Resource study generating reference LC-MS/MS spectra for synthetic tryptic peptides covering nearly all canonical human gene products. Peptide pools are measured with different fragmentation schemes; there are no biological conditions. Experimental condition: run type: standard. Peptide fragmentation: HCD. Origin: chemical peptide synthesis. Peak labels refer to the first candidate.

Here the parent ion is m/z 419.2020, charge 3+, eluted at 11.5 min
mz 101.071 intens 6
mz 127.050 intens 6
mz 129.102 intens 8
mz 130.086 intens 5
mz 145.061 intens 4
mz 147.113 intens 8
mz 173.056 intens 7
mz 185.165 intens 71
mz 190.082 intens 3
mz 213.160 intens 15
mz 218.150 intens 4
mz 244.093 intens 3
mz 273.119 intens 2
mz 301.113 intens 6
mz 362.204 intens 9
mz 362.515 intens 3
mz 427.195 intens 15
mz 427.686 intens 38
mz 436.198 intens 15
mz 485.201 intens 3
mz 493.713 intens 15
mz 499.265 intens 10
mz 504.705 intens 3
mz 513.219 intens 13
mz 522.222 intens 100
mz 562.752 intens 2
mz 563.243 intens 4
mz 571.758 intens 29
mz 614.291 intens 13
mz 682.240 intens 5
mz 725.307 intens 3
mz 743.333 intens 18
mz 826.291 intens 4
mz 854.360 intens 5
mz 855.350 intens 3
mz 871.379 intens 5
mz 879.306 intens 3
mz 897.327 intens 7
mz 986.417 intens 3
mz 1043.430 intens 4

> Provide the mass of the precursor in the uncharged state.
1254.584 Da, obtained as 3 × (m/z − 1.00728).

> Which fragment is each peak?
147.113 y(1) +K; 218.150 y(2) +A; 362.204 y(4) +GS; 499.265 y(5) +H; 614.291 y(6) +D; 743.333 y(7) +E; 436.198 y(8)++ +Q; 986.417 y(9) +D; 493.713 y(9)++; 1043.430 y(10) +G; 522.222 y(10)++; 571.758 y(11)++ +V; 213.160 b(2) +LV; 129.102 y(1)-H2O; 130.086 y(1)-NH3; 854.360 y(8)-NH3; 427.195 y(8)-H2O++; 427.686 y(8)-NH3++; 485.201 y(9)-NH3++; 513.219 y(10)-H2O++; 562.752 y(11)-H2O++; 563.243 y(11)-NH3++; 185.165 a(2); 127.050 int. GS-H2O; 145.061 int. GS; 173.056 int. GD; 244.093 int. DQ; 301.113 int. GDQ; 101.071 Q immonium

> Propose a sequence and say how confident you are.
LVGDQEDHGSAK, probability 99%

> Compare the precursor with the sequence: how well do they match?
The deviation from the calculated m/z of 419.2020 is +0.1 ppm.

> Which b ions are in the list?
b2.

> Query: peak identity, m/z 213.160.
mz=213.160; ion=b(2); description=the first 2 residues (LV), charge 1+